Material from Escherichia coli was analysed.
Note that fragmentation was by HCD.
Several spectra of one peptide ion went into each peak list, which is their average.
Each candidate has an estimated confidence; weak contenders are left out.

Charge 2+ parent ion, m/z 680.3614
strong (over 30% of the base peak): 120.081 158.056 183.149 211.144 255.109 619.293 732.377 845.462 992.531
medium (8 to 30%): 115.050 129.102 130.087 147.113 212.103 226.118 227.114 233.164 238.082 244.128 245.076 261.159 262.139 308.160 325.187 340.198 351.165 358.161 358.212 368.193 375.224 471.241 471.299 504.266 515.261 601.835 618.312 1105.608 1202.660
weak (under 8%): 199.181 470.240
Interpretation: [Carbamyl]-NPLFLLDEIDK
Confidence: firm
Other candidates: n/a
Mods: carbamylation on the N-terminus; Theoretical neutral mass: 1358.7082 Da; Explained intensity: 90%; Bonds covered: 10 of 10; Source protein: Lon protease (lon, P0A9M0); Location: 417-427; Taxon: Escherichia coli; Order taken from the database: none
Marked peaks: 147.11 y1 | 262.14 y2 | 375.22 y3 | 504.27 y4 | 619.29 y5 | 732.38 y6 | 845.46 y7 | 992.53 y8 | 1105.61 y9 | 1202.66 y10 | 601.84 y10++ | 158.06 b1 | 255.11 b2 | 368.19 b3 | 515.26 b4 | 129.10 y1-H2O | 130.09 y1-NH3 | 244.13 y2-H2O | 238.08 b2-NH3 | 351.17 b3-NH3 | 227.11 a2 | 340.20 a3 | 183.15 internal PL-CO | 211.14 internal PL | 233.16 internal LF-CO | 245.08 internal DE | 261.16 internal LF | 358.16 internal LDE | 358.21 internal PLF | 471.24 internal LLDE | 471.30 internal PLFL | 120.08 F immonium